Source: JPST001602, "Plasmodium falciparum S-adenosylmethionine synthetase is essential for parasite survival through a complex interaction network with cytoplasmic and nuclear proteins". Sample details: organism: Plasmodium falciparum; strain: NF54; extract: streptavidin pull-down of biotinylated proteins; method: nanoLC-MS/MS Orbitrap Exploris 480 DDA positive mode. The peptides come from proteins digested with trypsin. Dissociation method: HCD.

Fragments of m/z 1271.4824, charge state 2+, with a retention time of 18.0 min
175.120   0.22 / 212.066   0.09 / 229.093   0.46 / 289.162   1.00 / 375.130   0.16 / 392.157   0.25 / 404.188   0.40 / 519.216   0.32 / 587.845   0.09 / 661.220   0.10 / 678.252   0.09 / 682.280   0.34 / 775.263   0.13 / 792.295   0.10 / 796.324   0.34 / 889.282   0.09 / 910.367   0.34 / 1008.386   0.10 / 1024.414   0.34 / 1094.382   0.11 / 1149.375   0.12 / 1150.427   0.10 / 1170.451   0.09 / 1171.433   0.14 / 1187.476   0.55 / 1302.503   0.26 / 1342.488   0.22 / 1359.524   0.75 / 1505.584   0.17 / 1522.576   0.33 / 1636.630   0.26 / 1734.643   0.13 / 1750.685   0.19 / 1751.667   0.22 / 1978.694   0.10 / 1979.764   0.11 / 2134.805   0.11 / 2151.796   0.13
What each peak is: 175.120 (y1) | 212.066 (b2-NH3) | 229.093 (b2) | 289.162 (y2) | 375.130 (b3-NH3) | 392.157 (b3) | 404.188 (y3) | 519.216 (y4) | 661.220 (b6-NH3) | 678.252 (b6) | 682.280 (y5) | 775.263 (b7-NH3) | 792.295 (b7) | 796.324 (y6) | 910.367 (y7) | 1024.414 (y8) | 1170.451 (y9-NH3) | 1187.476 (y9) | 1302.503 (y10) | 1342.488 (y11-NH3) | 1359.524 (y11) | 1522.576 (y12) | 1636.630 (y13) | 1750.685 (y14)
Candidate: NNYGDNNNNYGDYNNNYDDNR
Confidence: confident
PTMs: none | Calculated monoisotopic mass: 2540.9450 Da | Error: +2.1 ppm | Matched intensity: 81% | Cleavages seen: 17 of 20 | Neutral mass: 2540.950 Da | Order not fixed by the main ion series: G4-N6